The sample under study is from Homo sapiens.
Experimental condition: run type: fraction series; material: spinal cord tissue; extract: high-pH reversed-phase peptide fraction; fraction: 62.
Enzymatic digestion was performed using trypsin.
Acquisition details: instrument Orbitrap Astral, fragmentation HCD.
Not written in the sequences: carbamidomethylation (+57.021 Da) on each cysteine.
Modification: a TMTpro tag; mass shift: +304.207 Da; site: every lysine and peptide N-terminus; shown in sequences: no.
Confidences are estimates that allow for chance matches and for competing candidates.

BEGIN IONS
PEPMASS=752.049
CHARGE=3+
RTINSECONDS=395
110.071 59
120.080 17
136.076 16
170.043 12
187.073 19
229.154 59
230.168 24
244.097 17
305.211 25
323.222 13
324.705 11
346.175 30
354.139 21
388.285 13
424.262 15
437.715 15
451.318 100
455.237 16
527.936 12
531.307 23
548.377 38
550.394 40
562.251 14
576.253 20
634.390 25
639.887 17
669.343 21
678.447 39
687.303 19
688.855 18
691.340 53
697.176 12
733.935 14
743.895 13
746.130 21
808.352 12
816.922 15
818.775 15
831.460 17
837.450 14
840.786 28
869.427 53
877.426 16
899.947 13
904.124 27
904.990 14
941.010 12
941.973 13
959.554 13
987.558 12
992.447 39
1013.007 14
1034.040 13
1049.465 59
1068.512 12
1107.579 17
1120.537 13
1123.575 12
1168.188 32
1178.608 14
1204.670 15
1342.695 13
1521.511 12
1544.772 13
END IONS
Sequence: PECWDGVGEGNAGAVK
Probability correct: 99%
Formula: C85[13C]14H154N22[15N]4O31S; Monoisotopic mass: 2253.1345 Da; Intensity explained: 26%; Bonds covered: 8 of 15; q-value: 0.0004; Protein: Isoform 7 of Protein NDRG4 (NDRG4, Q9ULP0-7); Position in protein: 2-17; Precursor neutral mass: 2253.125 Da; Order not fixed by the main ion series: P1-E2, V7-A12, G13-A14
Assignments:
y1+	451.318
b6+	1049.465
b3+	691.340
y2+	550.394
y4+	678.447
b5+	992.447
b2+	531.307
b4+	877.426